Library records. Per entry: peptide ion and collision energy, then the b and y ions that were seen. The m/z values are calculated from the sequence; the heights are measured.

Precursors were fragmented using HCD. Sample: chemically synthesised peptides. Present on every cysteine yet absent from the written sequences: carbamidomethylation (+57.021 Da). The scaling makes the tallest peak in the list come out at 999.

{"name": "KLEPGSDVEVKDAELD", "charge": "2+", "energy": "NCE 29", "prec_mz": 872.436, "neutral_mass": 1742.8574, "peaks": [[134.0448, 46, "y1+"], [242.1863, 206, "b2+"], [247.1288, 151, "y2+"], [371.2289, 999, "b3+"], [376.1714, 38, "y3+"], [447.2086, 20, "y4+"], [468.2816, 15, "b4+"], [478.2402, 11, "b9++"], [525.3031, 14, "b5+"], [562.2355, 16, "y5+"], [612.3351, 54, "b6+"], [649.3353, 238, "b12++"], [684.8539, 160, "b13++"], [687.3252, 133, "y13++"], [690.3304, 246, "y6+"], [727.3621, 128, "b7+"], [749.3752, 268, "b14++"], [751.8465, 31, "y14++"], [789.3989, 139, "y7+"], [805.9172, 248, "b15++"], [826.4305, 121, "b8+"], [918.4415, 74, "y8+"], [955.4731, 210, "b9+"], [1017.5099, 68, "y9+"], [1054.5415, 370, "b10+"], [1132.5369, 29, "y10+"], [1182.6365, 77, "b11+"], [1219.5688, 22, "y11+"], [1276.5903, 30, "y12+"], [1297.6635, 34, "b12+"], [1368.7006, 12, "b13+"], [1373.6431, 278, "y13+"]]}

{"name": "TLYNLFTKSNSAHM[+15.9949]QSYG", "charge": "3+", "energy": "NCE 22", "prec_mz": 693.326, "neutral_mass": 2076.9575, "peaks": [[215.1390, 460, "b2+"], [239.1026, 210, "y2+"], [326.1347, 17, "y3+"], [378.2024, 59, "b3+"], [454.1932, 16, "y4+"], [492.2453, 38, "b4+"], [591.8113, 15, "b10++"], [601.2286, 20, "y5+"], [605.3293, 55, "b5+"], [613.2670, 23, "y11++"], [663.7908, 55, "y12++"], [737.3250, 248, "y13++"], [738.2875, 21, "y6+"], [739.3754, 16, "b13++"], [752.3978, 10, "b6+"], [793.8670, 115, "y14++"], [809.3246, 15, "y7+"], [812.8931, 28, "b14++"], [850.8885, 299, "y15++"], [853.4454, 11, "b7+"], [876.9223, 104, "b15++"], [896.3567, 31, "y8+"], [920.4384, 349, "b16++"], [932.4202, 999, "y16++"], [988.9622, 41, "y17++"], [1001.9700, 26, "b17++"], [1097.4316, 35, "y10+"], [1182.6154, 12, "b10+"], [1225.5266, 14, "y11+"], [1326.5743, 19, "y12+"], [1473.6427, 12, "y13+"], [1477.7434, 10, "b13+"]]}

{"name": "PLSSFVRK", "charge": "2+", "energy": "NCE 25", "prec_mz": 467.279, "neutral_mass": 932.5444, "peaks": [[147.1128, 70, "y1+"], [211.1441, 310, "b2+"], [298.1761, 57, "b3+"], [362.2110, 51, "y6++"], [394.2267, 53, "b7++"], [402.2823, 20, "y3+"], [418.7531, 91, "y7++"], [549.3508, 50, "y4+"], [636.3828, 113, "y5+"], [723.4148, 999, "y6+"], [787.4461, 23, "b7+"], [836.4988, 234, "y7+"]]}

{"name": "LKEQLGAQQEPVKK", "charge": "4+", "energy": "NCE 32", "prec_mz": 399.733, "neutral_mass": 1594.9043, "peaks": [[147.1128, 342, "y1+"], [236.1681, 101, "y4++"], [242.1863, 190, "b2+"], [250.1474, 24, "b4++"], [275.2078, 538, "y2+"], [335.2001, 25, "b6++"], [364.7187, 23, "y6++"], [370.7187, 54, "b7++"], [371.2289, 112, "b3+"], [374.2762, 102, "y3+"], [428.7480, 53, "y7++"], [434.7480, 40, "b8++"], [464.2665, 133, "y8++"], [471.3289, 999, "y4+"], [492.7773, 215, "y9++"], [494.9473, 25, "y13+++"], [499.2875, 245, "b4+"], [549.3193, 30, "y10++"], [600.3715, 212, "y5+"], [612.3715, 36, "b5+"], [669.3930, 46, "b6+"], [677.8699, 17, "y12++"], [728.4301, 264, "y6+"], [740.4301, 71, "b7+"], [856.4887, 76, "y7+"], [868.4887, 38, "b8+"], [984.5472, 34, "y9+"]]}

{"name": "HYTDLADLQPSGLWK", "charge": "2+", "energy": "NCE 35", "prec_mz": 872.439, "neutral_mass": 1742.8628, "peaks": [[147.1128, 363, "y1+"], [301.1295, 999, "b2+"], [333.1921, 454, "y2+"], [402.1772, 111, "b3+"], [503.2976, 126, "y4+"], [517.2042, 183, "b4+"], [590.3297, 71, "y5+"], [630.2882, 248, "b5+"], [687.3824, 834, "y6+"], [701.3253, 126, "b6+"], [816.3522, 225, "b7+"], [928.5251, 92, "y8+"], [1043.5520, 120, "y9+"], [1057.4949, 223, "b9+"], [1342.7002, 84, "y12+"]]}

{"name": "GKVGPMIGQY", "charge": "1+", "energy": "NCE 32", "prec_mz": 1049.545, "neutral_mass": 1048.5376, "peaks": [[186.1237, 157, "b2+"], [285.1921, 110, "b3+"], [310.1397, 115, "y2+"], [342.2136, 84, "b4+"], [367.1612, 100, "y3+"], [439.2664, 69, "b5+"], [480.2453, 210, "y4+"], [570.3068, 361, "b6+"], [611.2858, 31, "y5+"], [683.3909, 999, "b7+"], [708.3385, 703, "y6+"], [740.4124, 241, "b8+"], [765.3600, 504, "y7+"], [864.4284, 140, "y8+"], [868.4709, 368, "b9+"], [992.5234, 38, "y9+"]]}

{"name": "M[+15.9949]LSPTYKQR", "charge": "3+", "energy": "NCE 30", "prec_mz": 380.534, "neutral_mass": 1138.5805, "peaks": [[175.1190, 377, "y1+"], [216.1399, 125, "y3++"], [261.1267, 100, "b2+"], [297.6715, 253, "y4++"], [303.1775, 945, "y2+"], [348.1588, 21, "b3+"], [348.1954, 271, "y5++"], [396.7218, 999, "y6++"], [431.2725, 929, "y3+"], [440.2378, 722, "y7++"], [496.7798, 24, "y8++"], [594.3358, 888, "y4+"], [695.3835, 716, "y5+"], [792.4363, 308, "y6+"]]}

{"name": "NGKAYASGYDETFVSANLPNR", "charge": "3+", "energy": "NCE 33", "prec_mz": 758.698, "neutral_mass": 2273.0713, "peaks": [[175.1190, 180, "y1+"], [300.1666, 46, "b3+"], [371.2037, 91, "b4+"], [386.2090, 455, "y7++"], [386.2146, 455, "y3+"], [499.2987, 162, "y4+"], [514.2276, 103, "b10++"], [534.2671, 119, "b5+"], [605.3042, 107, "b6+"], [613.3416, 232, "y5+"], [629.2728, 67, "b12++"], [684.3787, 327, "y6+"], [692.3362, 74, "b7+"], [749.3577, 130, "b8+"], [771.4108, 999, "y7+"], [870.4792, 571, "y8+"], [912.4210, 53, "b9+"], [1017.5476, 245, "y9+"], [1027.4480, 130, "b10+"], [1118.5953, 63, "y10+"]]}